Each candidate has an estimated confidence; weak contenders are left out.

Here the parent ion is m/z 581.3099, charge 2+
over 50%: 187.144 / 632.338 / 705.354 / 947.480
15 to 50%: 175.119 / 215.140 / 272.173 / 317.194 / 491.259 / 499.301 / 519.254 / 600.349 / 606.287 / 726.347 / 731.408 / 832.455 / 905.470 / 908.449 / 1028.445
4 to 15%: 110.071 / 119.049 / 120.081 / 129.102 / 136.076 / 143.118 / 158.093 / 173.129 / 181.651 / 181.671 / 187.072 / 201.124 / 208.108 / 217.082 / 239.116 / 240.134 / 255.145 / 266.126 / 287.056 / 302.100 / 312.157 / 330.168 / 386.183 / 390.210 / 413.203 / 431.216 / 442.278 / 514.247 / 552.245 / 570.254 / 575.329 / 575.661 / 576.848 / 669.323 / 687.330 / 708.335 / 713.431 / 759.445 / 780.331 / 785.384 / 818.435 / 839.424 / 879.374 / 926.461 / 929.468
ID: TLDTVLSDAAR (secure)
Modifications: none
Molecular formula: C48H84N14O19
Explained intensity: 45%
From protein: Salicyl-AMP ligase / salicyl-S-ArCP synthetase (mbtA, P71716)
Protein positions: 41-51
Residues the ladder does not order: T1-L2, S7-D8
Fragment assignments:
y1-NH3: 158.093
internal TV-CO: 173.129
y1: 175.119
internal DA: 187.072
a2: 187.144
internal TV: 201.124
b2: 215.140
internal DT: 217.082
b3-H2O: 312.157
y3: 317.194
b3: 330.168
b4-H2O: 413.203
b4: 431.216
y5: 519.254
y6: 632.338
y7: 731.408
y8: 832.455
y9-H2O: 929.468
y9: 947.480
Looks chimeric with: HTTTEVGLSIVDTSAGR/3 at m/z 581.97, with b2 239.116, y4 390.210, y5 491.259, b5 570.254, y6 606.287, b6 669.323, y7 705.354, b7 726.347, y8 818.435, b8 839.424, y9 905.470, b9 926.461

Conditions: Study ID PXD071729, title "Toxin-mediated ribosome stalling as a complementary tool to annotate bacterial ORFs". The material is from Mycobacterium tuberculosis H37Rv. Proteolysis: trypsin. These spectra were measured on Orbitrap Eclipse.